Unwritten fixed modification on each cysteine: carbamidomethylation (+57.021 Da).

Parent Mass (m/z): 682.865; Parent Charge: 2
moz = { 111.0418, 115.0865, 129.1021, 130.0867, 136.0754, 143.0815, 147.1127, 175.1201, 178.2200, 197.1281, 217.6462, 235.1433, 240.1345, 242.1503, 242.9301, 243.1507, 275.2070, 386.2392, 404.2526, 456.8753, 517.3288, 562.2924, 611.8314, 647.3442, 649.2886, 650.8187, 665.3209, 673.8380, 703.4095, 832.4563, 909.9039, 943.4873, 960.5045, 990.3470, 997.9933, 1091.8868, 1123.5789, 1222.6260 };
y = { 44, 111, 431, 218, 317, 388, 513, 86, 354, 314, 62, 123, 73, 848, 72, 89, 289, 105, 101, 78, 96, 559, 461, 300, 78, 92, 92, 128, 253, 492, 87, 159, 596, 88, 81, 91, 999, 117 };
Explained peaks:
y1: 147.1127
y2: 275.2070
y3: 404.2526
y4: 517.3288
y5: 703.4095
y6: 832.4563
y7: 960.5045
y8: 1123.5789
y8++: 562.2924
y9++: 611.8314
y10++: 647.3442
b2: 143.0815
b3: 242.1503
y1-H2O: 129.1021
y1-NH3: 130.0867
y3-H2O: 386.2392
a2: 115.0865
imm Y: 136.0754
b3 iso1: 243.1507
Rank 1: AAVYQEWLEKK
Confidence: 99%
Also possible: none found
Modified residues: none | Formula: C64H97N15O18 | Intensity explained: 76% | Backbone bonds with an ion: 10 of 10 | Measured neutral mass: 1363.715 Da

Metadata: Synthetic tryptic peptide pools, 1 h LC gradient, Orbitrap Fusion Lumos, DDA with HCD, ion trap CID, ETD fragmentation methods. Recorded for this sample: run type: standard; material: synthetic tryptic peptide pool. Fragmentation method: HCD. Source: synthetic peptides.